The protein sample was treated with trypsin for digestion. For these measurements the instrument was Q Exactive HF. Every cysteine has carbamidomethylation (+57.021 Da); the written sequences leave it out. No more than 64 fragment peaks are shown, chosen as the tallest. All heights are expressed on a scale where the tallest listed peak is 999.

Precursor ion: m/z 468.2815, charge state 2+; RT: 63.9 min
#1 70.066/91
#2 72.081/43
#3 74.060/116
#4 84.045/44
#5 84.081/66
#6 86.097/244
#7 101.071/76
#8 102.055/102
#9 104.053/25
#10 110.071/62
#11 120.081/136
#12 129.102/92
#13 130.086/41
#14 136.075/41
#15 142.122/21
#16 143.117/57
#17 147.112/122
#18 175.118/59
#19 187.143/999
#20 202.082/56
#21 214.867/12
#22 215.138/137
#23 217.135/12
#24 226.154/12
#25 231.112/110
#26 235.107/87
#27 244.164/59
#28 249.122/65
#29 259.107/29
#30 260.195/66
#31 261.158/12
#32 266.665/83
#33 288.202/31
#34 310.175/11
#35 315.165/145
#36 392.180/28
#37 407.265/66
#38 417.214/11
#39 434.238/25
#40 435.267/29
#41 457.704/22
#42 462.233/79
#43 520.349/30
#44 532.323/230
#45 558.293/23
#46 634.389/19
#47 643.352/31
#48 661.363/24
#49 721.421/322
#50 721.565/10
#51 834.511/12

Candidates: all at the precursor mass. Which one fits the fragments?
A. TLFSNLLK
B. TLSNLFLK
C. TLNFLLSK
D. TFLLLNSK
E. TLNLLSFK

Answer: B

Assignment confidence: confident, 99%
Ion assignments: 74.06 a1, 84.08 imm(K-NH3), 86.10 imm(L/I), 120.08 imm(F), 129.10 y1-H2O, 130.09 y1-NH3, 147.11 y1, 187.14 a2, 202.08 SN internal, 215.14 b2, 260.20 y2, 261.16 LF internal, 315.17 LSN internal, 407.27 y3, 462.23 SNLF internal, 520.35 y4, 634.39 y5, 721.42 y6, 834.51 y7